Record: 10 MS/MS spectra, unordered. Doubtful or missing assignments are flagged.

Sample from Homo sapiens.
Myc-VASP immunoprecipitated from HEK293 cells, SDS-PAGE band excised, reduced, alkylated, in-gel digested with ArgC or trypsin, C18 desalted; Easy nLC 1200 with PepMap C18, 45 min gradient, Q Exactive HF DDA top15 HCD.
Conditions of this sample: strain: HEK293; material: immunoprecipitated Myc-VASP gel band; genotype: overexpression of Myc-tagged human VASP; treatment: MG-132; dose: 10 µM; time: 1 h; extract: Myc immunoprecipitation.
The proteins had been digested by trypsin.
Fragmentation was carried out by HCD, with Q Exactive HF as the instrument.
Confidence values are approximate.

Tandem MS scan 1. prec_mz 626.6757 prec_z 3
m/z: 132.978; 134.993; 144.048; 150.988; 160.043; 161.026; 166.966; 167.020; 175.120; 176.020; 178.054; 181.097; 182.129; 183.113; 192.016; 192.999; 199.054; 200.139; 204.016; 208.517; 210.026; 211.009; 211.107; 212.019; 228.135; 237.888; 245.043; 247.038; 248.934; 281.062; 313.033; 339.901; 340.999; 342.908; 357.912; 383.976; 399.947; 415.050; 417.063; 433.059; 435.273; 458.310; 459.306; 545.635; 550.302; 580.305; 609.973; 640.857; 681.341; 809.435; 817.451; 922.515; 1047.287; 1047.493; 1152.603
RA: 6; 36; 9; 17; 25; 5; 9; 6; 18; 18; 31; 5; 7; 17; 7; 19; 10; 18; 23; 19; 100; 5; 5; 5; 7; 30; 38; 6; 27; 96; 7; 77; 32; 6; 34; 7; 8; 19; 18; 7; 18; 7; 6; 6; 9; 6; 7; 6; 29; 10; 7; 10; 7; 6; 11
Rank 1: QVQLEKTELKMDFLR, probability 90%
Modifications: none
Formula: C83H140N22O25S
Error: -1.5 ppm
Precursor neutral mass: 1877.005 Da
Assigned peaks: 175.12 is y1, 435.27 is y3, 550.30 is y4, 681.34 is y5, 809.44 is y6, 922.52 is y7, 1152.60 is y9, 640.86 is y10++, 228.14 is b2, 211.11 is b2-NH3, 580.31 is b5-H2O, 200.14 is a2

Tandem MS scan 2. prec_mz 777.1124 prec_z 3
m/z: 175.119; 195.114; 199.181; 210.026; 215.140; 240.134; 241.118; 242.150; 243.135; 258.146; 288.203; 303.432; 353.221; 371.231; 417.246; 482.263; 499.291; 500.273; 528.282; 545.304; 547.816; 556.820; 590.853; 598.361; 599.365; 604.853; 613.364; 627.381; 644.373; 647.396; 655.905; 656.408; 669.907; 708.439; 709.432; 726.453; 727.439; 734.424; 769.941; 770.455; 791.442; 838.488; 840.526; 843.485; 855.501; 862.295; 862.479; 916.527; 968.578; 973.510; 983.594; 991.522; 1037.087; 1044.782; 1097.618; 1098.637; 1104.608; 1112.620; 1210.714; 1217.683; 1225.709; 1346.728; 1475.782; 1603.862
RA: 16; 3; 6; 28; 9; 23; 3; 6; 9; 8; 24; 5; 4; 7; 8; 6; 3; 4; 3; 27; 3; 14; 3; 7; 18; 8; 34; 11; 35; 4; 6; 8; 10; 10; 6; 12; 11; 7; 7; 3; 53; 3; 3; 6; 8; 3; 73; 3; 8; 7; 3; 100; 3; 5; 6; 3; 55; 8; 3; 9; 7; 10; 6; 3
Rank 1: KELQKVKEEIIEAFVQELR, probability 99%
Modifications: none
Formula: C105H177N27O32
Error: +4.3 ppm
Precursor neutral mass: 2328.315 Da
Assigned peaks: 175.12 is y1, 288.20 is y2, 417.25 is y3, 545.30 is y4, 644.37 is y5, 791.44 is y6, 862.48 is y7, 991.52 is y8, 1104.61 is y9, 1217.68 is y10, 1346.73 is y11, 1475.78 is y12, 1603.86 is y13, 258.15 is b2, 371.23 is b3, 499.29 is b4, 627.38 is b5, 726.45 is b6, 983.59 is b8, 1112.62 is b9, 556.82 is b9++, 1225.71 is b10, 613.36 is b10++, 669.91 is b11++, 734.42 is b12++, 769.94 is b13++, 843.49 is b14++, 528.28 is y4-NH3, 973.51 is y8-H2O, 240.13 is b2-H2O, 241.12 is b2-NH3, 353.22 is b3-H2O, 482.26 is b4-NH3, 708.44 is b6-H2O, 709.43 is b6-NH3, 547.82 is b9-H2O++, 604.85 is b10-NH3++, 215.14 is int EL-CO, 242.15 is int LQ, 243.14 is int EL, 500.27 is int KEEI

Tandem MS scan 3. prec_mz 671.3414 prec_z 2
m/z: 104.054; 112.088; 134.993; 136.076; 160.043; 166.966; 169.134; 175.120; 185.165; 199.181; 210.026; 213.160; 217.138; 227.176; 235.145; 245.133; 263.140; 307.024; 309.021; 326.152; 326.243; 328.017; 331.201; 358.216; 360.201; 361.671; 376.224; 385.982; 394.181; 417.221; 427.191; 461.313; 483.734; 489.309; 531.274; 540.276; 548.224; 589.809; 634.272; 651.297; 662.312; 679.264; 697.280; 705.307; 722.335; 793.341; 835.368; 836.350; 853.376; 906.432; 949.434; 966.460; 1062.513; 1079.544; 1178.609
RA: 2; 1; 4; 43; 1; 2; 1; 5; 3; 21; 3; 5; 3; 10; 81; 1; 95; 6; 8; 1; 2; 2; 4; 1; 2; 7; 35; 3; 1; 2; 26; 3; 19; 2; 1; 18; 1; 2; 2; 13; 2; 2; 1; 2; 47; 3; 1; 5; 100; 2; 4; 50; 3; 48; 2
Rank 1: YVILDM(ox)HHAAR, probability 75%
Precursor neutral mass: 1340.668 Da
Assigned peaks: 175.12 is y1, 853.38 is y7, 427.19 is y7++, 966.46 is y8, 483.73 is y8++, 1079.54 is y9, 540.28 is y9++, 1178.61 is y10, 589.81 is y10++, 263.14 is b2, 376.22 is b3, 489.31 is b4, 835.37 is y7-H2O, 836.35 is y7-NH3, 949.43 is y8-NH3, 1062.51 is y9-NH3, 531.27 is y9-H2O++, 245.13 is b2-H2O, 358.22 is b3-H2O, 235.15 is a2, 461.31 is a4, 185.17 is int VI-CO, 199.18 is int IL-CO, 213.16 is int VI, 227.18 is int IL, 326.24 is int VIL, 104.05 is immonium M, 112.09 is immonium R-NH3, 136.08 is immonium Y

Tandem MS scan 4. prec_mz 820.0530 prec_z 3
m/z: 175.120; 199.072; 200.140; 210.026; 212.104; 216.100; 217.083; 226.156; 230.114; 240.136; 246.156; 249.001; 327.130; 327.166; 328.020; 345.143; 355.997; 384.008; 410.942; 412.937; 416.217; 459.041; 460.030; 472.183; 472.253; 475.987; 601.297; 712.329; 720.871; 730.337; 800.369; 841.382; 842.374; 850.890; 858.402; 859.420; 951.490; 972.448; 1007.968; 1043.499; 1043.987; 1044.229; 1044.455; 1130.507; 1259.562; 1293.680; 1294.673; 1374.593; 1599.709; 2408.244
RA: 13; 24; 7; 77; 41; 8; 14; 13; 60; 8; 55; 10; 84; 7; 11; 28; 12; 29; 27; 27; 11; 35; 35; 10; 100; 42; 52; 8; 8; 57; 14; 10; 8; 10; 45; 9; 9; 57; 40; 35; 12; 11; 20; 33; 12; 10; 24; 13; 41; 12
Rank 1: none found
Precursor neutral mass: 2457.137 Da

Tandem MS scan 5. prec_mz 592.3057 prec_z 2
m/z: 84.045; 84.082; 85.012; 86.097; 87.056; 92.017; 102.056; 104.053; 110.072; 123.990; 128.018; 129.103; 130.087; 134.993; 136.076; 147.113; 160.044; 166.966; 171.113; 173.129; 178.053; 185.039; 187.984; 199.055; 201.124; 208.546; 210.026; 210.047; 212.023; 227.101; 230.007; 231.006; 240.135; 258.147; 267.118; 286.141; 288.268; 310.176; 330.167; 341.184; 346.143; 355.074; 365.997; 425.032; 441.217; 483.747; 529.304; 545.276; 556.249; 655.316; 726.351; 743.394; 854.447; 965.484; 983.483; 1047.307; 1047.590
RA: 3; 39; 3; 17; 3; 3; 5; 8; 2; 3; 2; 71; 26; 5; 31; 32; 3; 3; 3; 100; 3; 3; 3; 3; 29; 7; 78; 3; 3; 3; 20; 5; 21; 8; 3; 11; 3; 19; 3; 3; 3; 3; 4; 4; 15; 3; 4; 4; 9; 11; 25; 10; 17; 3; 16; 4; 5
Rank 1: unidentified
Precursor neutral mass: 1182.597 Da

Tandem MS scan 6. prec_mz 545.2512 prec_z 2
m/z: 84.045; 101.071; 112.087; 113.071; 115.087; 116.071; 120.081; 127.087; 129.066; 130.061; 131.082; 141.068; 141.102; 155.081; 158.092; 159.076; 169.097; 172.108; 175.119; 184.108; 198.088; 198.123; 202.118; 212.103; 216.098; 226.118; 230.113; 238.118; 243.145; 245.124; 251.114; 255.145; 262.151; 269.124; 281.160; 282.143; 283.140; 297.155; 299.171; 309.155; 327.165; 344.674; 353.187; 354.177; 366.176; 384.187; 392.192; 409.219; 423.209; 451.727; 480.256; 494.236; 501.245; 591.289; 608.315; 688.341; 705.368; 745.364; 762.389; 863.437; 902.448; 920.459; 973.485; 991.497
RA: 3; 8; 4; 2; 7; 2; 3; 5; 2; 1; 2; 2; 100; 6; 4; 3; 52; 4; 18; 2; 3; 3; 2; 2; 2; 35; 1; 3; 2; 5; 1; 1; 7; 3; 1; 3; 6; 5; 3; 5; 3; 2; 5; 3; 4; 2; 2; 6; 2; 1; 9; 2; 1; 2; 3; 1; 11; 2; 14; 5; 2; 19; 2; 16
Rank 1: no reliable match
Precursor neutral mass: 1088.488 Da

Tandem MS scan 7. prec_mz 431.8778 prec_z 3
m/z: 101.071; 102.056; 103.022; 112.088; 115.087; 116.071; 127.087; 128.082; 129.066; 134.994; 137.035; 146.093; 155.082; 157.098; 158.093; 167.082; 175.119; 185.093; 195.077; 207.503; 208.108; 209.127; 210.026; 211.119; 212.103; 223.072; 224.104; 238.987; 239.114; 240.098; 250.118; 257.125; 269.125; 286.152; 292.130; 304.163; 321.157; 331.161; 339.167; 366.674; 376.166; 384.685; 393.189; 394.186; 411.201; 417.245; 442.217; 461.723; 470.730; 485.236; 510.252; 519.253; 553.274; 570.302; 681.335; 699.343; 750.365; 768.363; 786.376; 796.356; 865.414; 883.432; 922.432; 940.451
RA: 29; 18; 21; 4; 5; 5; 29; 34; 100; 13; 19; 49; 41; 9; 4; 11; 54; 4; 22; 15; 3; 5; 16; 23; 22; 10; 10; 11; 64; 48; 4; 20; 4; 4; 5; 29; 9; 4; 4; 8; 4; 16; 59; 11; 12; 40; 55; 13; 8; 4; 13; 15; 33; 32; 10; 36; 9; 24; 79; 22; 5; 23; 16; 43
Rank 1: not identified
Precursor neutral mass: 1292.612 Da

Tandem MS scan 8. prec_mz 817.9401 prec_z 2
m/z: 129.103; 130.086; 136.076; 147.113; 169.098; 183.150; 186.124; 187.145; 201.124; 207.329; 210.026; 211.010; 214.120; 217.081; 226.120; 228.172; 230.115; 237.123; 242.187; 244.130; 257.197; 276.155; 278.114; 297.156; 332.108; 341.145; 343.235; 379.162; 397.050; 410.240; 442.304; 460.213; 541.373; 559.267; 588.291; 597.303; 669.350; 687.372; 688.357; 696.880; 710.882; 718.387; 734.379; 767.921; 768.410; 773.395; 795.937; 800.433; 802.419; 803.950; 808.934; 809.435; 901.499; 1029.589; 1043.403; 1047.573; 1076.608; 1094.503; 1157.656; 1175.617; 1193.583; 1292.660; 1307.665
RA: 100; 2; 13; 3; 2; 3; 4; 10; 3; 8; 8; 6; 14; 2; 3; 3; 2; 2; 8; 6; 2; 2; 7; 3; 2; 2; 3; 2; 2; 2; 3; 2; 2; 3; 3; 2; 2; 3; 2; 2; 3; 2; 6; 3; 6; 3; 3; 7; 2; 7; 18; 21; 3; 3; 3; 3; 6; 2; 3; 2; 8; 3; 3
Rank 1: no peptide assigned
Precursor neutral mass: 1633.866 Da

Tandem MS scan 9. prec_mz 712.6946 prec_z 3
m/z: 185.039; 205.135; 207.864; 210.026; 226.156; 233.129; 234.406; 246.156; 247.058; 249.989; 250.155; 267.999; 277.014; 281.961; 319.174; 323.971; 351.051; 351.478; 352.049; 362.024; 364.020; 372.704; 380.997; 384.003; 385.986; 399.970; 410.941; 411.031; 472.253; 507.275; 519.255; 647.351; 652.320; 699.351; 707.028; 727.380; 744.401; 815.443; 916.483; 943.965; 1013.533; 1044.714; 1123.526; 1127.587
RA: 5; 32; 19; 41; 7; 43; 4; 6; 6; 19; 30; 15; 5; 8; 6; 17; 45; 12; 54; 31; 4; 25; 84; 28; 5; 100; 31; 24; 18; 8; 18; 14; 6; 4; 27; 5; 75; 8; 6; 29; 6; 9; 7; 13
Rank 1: no confident match
Precursor neutral mass: 2135.062 Da

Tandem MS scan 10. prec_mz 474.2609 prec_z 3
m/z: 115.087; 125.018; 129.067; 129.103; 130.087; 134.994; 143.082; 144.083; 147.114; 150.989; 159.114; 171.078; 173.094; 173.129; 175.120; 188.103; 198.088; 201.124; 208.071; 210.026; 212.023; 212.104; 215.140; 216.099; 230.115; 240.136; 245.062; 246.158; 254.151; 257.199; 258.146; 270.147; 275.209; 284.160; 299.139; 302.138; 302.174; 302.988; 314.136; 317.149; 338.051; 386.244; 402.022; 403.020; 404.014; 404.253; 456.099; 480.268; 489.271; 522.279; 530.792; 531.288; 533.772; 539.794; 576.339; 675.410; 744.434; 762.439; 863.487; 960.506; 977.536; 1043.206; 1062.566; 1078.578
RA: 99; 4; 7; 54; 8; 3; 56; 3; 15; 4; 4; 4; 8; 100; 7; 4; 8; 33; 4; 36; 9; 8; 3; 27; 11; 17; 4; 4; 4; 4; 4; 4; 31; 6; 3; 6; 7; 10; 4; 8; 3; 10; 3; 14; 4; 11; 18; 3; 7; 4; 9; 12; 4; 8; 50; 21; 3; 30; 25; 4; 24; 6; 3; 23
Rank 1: no confident match
Precursor neutral mass: 1419.761 Da